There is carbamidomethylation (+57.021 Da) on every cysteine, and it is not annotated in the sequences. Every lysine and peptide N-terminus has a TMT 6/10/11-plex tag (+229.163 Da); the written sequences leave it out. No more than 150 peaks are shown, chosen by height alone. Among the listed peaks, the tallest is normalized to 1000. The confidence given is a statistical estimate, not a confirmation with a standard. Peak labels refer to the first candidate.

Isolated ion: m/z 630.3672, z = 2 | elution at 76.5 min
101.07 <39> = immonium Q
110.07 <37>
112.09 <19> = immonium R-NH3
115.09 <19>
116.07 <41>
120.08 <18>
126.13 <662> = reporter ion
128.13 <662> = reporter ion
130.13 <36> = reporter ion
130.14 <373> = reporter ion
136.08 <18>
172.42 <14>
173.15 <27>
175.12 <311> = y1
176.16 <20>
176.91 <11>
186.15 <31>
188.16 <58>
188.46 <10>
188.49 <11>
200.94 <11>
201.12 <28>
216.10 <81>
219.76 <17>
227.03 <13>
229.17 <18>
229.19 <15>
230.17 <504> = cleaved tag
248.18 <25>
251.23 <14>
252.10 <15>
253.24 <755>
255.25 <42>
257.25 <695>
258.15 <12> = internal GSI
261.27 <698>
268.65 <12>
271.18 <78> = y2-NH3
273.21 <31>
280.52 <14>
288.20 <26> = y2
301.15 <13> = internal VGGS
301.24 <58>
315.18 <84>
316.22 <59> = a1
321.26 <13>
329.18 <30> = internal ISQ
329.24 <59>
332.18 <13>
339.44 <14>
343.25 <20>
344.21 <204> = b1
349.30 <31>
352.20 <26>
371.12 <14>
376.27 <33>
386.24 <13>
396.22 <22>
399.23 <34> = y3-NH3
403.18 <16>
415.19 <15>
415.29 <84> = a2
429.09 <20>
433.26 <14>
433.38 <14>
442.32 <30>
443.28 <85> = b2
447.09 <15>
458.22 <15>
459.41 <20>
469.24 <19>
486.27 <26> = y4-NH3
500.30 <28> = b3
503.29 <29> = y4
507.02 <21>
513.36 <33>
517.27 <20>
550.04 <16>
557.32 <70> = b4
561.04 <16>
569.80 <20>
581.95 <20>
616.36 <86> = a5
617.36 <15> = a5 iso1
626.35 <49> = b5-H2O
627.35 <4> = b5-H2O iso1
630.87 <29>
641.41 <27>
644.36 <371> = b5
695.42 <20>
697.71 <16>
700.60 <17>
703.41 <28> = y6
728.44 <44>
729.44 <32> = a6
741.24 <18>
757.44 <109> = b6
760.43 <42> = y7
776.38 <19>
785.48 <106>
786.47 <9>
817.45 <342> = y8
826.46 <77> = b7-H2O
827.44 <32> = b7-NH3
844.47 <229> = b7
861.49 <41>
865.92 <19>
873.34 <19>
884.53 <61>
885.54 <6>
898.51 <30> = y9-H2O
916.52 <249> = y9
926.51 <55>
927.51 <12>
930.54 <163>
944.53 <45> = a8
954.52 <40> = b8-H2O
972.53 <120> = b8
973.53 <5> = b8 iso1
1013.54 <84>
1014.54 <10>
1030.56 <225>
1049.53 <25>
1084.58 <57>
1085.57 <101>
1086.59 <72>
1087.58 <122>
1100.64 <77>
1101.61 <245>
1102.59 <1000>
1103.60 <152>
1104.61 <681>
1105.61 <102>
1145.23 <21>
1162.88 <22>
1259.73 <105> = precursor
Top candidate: NVGGSISQIR - very high, 99%
Modified residues: only the fixed ones
Intensity explained: 43%
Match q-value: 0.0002
Protein: Hemicentin (MGAL_10B039176, A0A8B6HCL2)
Protein's organism: Mytilus galloprovincialis
Residues whose order the peaks leave open: none
Likely co-fragmented peptide: VIAQSGVVTR, 2+, precursor 629.89. Ions: b2 (442.32), b3 (513.36), b4 (641.41), b6 (785.48), b7 (884.53), y9 (930.54)

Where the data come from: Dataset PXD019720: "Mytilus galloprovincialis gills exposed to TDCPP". Sample species: Mytilus galloprovincialis. The sample: run type: fraction series; material: gills; mixed conditions: control, solvent control (acetone) and TDCPP 10 µg/L at 7 and 28 days; extract: high pH reversed-phase peptide fraction; fraction: fraction 6. Proteolysis was carried out with trypsin. The data come from LTQ Orbitrap Elite.